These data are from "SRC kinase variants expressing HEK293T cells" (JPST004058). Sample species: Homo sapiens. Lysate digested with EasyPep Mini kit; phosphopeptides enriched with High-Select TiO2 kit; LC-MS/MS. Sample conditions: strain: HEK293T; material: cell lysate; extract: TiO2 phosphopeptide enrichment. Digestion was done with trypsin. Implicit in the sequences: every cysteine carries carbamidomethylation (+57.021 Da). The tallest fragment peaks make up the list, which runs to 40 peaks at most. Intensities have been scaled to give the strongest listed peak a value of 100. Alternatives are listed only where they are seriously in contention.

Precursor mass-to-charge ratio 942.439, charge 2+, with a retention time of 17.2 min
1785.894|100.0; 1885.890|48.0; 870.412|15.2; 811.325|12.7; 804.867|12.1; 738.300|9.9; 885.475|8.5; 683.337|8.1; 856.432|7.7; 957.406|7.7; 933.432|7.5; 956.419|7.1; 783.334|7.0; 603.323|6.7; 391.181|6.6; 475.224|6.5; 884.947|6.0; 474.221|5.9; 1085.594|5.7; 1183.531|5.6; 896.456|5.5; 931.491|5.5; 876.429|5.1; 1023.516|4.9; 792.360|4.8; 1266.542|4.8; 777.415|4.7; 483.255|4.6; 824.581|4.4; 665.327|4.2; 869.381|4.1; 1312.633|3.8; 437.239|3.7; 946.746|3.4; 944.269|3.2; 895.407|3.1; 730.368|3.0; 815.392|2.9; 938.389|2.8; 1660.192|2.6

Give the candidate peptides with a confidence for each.
TVTAAGAENIQQKT[+79.9663]DEK
Confidence: very strong, 99%

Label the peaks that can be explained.
y6-NH3: 811.33
b15^2: 804.87
b8-H2O: 683.34
parent-H2O^2: 933.43
y7: 956.42
y14-NH3^2: 783.33
y3: 391.18
y4-H3PO4: 474.22
y9: 1183.53
b6-H2O: 483.26
b16^2: 869.38
y6-H3PO4: 730.37
b9: 815.39
y7-H2O: 938.39

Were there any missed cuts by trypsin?
missed=1; after K13.

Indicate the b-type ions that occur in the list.
b9, b15 and b16.

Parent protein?
Sister chromatid cohesion protein PDS5 homolog A (PDS5A, Q29RF7), residues 1240 to 1256.

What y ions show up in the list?
y3, y7 and y9.